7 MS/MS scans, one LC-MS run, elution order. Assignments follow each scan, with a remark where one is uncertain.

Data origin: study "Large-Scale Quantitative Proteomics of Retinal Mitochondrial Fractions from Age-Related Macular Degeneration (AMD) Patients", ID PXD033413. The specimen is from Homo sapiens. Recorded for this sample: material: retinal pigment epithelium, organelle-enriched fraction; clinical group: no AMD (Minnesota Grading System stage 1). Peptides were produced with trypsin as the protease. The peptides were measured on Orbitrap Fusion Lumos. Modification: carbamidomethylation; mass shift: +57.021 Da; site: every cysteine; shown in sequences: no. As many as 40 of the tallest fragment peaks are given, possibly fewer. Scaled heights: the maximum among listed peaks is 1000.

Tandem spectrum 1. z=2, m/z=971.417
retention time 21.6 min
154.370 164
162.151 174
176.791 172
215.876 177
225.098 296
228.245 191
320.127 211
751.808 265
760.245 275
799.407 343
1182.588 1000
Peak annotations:
799.41 y7
1182.59 y11
225.10 b2
760.25 b6
Peptide: SHCCSQPGTQPAQEAQR (0.60)

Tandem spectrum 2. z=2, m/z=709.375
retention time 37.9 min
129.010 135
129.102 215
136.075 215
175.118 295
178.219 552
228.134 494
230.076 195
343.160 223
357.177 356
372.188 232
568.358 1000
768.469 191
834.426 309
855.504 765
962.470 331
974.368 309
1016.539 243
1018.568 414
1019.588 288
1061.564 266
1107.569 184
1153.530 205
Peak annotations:
175.12 y1
568.36 y5
768.47 y7
855.50 y8
1018.57 y9
230.08 b3
228.13 GGL internal
343.16 DGGL internal
136.08 immonium Y
Peptide: GDGGLYSSLPPAKR (0.90)

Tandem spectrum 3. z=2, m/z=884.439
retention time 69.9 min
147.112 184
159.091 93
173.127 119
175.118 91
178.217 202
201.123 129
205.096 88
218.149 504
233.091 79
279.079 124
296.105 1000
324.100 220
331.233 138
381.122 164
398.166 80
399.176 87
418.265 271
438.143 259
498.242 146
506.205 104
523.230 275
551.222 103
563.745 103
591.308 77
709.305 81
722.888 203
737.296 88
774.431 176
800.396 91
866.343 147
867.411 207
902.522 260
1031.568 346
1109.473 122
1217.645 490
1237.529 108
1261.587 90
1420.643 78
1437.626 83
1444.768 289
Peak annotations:
147.11 y1
218.15 y2
331.23 y3
418.27 y4
774.43 y7
902.52 y8
1031.57 y9
1217.65 y10
1444.77 y13
722.89 y13(2+)
324.10 b2
381.12 b3
438.14 b4
551.22 b5
737.30 b6
866.34 b7
1109.47 b9
1237.53 b10
1437.63 b12
201.12 y2-NH3
296.11 a2
523.23 a5
709.31 a6
159.09 immonium W
Peptide: CYGGLWEKDQLSIAK (0.99)

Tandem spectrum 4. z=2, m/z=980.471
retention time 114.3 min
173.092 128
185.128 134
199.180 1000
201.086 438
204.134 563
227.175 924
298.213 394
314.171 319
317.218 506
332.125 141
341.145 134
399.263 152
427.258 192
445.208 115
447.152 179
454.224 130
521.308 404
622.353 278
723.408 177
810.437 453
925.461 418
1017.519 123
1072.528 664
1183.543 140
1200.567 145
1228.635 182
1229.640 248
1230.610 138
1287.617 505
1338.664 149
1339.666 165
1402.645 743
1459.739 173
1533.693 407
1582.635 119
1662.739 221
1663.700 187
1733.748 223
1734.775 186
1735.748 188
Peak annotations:
204.13 y2
317.22 y3
521.31 y5
622.35 y6
723.41 y7
810.44 y8
925.46 y9
1072.53 y10
1287.62 y12
1402.65 y13
1533.69 y14
1662.74 y15
1733.75 y16
227.18 b2
298.21 b3
427.26 b4
454.22 y9-H2O(2+)
1183.54 y11-NH3
199.18 a2
399.26 a4
173.09 AE-CO internal
185.13 LA internal
201.09 AE internal
314.17 LAE internal
332.13 AEM internal
445.21 LAEM internal
447.15 AEMD internal
Peptide: LLAEMDSQFDSTTGFLGK (0.99)

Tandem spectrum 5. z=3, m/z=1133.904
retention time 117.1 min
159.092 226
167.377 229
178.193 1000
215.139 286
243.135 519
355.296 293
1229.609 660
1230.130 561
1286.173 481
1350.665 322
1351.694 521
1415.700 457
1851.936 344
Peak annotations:
1229.61 y22(2+)
1286.17 y23(2+)
1350.67 y24(2+)
243.14 b2
215.14 a2
Peptide: LEAEKEELSEEIAALQQERDEGLLLAESEK (0.60)

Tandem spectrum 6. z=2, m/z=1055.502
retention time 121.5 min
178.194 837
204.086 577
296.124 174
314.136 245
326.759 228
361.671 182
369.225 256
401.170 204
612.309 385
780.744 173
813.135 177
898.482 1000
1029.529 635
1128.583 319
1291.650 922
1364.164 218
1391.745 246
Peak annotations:
369.23 y3
898.48 y8
1029.53 y9
1128.58 y10
1291.65 y11
296.12 PTD-H2O internal
314.14 PTD internal
401.17 PTDS internal
Peptide: GDFPTDSVYVMPTVTMPPR (0.90)

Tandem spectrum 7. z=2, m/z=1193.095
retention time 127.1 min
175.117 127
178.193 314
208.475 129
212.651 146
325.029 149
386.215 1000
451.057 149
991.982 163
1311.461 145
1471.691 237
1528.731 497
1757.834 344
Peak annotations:
175.12 y1
386.22 y3
1471.69 y12
1528.73 y13
1757.83 y15
Peptide: QATLTLTQGPSCWDDVLIPNR (0.90)